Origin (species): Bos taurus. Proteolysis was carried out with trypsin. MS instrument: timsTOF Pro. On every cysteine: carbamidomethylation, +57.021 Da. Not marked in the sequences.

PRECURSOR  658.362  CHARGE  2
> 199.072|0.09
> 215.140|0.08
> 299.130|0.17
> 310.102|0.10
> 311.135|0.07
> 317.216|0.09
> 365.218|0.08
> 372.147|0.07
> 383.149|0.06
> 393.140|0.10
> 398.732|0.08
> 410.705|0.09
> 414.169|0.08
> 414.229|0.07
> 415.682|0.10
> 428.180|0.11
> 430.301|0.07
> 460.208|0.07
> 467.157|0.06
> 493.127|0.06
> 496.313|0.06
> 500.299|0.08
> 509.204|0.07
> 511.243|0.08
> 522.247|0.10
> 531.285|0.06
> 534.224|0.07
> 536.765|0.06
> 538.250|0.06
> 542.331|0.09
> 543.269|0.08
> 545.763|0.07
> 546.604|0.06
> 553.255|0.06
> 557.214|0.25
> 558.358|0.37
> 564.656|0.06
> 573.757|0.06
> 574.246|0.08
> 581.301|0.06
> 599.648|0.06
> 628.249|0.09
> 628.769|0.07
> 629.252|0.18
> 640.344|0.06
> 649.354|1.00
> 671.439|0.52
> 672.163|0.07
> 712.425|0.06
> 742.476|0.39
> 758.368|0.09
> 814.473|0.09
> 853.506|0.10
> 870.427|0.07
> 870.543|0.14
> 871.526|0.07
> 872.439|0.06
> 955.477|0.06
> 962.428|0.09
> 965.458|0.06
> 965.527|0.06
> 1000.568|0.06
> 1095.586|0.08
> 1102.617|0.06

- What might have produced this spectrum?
  QSTEQAIQLLGK (0.99)

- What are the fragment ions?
  317.22 y3; 430.30 y4; 558.36 y5; 671.44 y6; 742.48 y7; 870.54 y8; 500.30 y9^2; 574.25 b5; 758.37 b7; 853.51 y8-NH3; 199.07 b2-NH3; 299.13 b3-H2O; 428.18 b4-H2O; 557.21 b5-NH3; 628.25 b6-NH3; 1095.59 b10-NH3; 649.35 prec-H2O^2

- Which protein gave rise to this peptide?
  Iduronate 2-sulfatase (IDS, A0AAA9SE69), residues 197 to 208.